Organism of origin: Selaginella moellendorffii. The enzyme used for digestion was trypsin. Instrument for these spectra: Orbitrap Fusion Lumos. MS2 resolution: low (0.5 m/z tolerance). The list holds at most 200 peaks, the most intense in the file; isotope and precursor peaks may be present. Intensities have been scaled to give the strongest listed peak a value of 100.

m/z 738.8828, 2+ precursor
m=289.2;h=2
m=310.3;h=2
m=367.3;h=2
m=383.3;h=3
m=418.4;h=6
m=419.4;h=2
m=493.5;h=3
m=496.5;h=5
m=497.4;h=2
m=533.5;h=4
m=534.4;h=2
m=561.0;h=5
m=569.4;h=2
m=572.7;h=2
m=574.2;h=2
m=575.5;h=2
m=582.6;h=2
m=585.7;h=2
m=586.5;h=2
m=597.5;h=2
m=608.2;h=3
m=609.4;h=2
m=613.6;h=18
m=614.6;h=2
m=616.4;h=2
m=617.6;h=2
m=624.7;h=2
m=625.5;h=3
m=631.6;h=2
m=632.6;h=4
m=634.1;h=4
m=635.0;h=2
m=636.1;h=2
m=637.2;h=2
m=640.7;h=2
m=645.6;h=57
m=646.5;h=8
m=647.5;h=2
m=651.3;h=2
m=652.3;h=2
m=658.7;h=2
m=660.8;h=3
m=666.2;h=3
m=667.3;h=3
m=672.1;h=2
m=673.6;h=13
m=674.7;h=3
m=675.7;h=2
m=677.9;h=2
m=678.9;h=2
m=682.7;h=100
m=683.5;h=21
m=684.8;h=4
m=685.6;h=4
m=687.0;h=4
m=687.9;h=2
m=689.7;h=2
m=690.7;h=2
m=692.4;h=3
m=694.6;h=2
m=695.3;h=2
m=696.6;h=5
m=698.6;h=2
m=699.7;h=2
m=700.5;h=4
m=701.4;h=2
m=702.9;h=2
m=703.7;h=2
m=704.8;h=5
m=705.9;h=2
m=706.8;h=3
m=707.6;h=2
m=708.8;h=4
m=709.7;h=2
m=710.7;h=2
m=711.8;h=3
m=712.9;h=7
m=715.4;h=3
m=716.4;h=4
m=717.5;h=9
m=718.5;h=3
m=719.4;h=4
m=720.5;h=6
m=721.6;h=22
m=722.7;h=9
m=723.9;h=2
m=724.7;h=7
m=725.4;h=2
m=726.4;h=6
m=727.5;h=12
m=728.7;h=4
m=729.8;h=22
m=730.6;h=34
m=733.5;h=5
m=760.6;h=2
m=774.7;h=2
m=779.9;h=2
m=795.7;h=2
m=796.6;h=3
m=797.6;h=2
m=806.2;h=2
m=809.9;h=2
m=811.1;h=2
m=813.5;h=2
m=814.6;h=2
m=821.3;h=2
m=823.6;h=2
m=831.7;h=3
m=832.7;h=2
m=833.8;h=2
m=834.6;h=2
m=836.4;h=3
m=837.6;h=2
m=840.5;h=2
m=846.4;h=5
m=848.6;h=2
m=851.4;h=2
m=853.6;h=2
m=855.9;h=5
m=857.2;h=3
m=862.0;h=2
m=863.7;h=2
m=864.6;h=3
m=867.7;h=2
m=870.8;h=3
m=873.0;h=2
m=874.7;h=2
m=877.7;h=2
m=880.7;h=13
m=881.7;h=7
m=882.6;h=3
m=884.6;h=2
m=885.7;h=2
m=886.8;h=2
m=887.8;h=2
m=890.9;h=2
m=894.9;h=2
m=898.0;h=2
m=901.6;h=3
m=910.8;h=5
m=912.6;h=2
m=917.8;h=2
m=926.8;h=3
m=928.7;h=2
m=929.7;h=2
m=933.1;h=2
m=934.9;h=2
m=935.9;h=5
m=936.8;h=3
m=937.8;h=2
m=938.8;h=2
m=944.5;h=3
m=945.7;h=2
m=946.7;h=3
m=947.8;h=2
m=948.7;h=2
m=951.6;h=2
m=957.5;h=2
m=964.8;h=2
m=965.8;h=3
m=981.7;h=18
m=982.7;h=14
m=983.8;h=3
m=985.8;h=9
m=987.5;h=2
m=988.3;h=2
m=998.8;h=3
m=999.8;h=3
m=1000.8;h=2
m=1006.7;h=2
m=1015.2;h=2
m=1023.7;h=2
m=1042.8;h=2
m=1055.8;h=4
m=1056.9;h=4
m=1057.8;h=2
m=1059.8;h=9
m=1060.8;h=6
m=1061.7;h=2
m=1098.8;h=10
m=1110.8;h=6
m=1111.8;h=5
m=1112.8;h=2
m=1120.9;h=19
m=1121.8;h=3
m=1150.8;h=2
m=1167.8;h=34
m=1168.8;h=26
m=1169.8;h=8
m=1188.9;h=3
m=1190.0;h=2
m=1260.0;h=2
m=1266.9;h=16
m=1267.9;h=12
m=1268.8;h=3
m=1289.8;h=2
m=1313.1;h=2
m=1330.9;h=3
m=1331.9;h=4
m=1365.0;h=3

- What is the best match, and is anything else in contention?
  IPVGETFSLDEAAK
Est. probability: 99%

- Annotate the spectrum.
  682.7 = y13 2+ | 1167.8 = y11 | 1168.8 = y11 isotope | 729.8 = precursor-H2O 2+ | 981.7 = y9 | 1266.9 = y12 | 673.6 = y13-H2O 2+ | 880.7 = y8 | 1267.9 = y12 isotope | 1059.8 = b10 | 646.5 = y6 | 881.7 = y8 isotope | 1110.8 = y10 | 418.4 = y4 | 1060.8 = b10 isotope | 733.5 = y7 | 496.5 = b5 | 1111.8 = y10 isotope | 533.5 = y5 | 1330.9 = b13 | 597.5 = b6 | 647.5 = y6 isotope | 497.4 = b5 isotope | 419.4 = y4 isotope

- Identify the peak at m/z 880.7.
  What appears at m/z 880.7 is y8, namely the last 8 residues (FSLDEAAK), charge 1+.

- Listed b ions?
  b5, b6, b10 and b13.

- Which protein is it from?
  Enoyl reductase (ER) domain-containing protein (SELMODRAFT_410874, D8RG52), residues 326 to 339; it is shared, with other genes numbering 1.

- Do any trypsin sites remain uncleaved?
  No missed cleavages.